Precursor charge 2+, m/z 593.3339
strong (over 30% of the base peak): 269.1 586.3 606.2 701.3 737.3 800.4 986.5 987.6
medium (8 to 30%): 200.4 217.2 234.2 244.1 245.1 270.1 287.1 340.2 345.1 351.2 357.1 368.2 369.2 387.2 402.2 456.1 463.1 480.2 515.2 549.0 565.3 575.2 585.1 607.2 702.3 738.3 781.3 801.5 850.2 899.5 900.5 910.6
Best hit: AQSVVDALLNR 99%
Modified residues: none
Calculated mass: 1184.6513 Da
Error: +1.6 ppm
Matched intensity: 54%
Bonds covered: 7 of 10
Protein: Uncharacterized protein YtfP (ytfP, Q795R8)
Organism: Bacillus subtilis
Measured neutral mass: 1184.653 Da
Order not shown by the fragments: A1-Q2, L9-R11
Identified fragments:
  269.1 b3-H2O
  287.1 b3
  351.2 y6 2+
  368.2 b4-H2O
  402.2 y3
  515.2 y4
  586.3 y5
  701.3 y6
  702.3 y6 13C
  800.4 y7
  801.5 y7 13C
  899.5 y8
  900.5 y8 13C
  986.5 y9
  987.6 y9 13C

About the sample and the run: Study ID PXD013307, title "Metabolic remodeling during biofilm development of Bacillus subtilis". Species sampled: Bacillus subtilis subsp. subtilis NCIB 3610 = ATCC 6051 = DSM 10. Protease: trypsin. Peptide fragmentation: HCD. Fragment masses are of low resolution, good to about 0.5 m/z.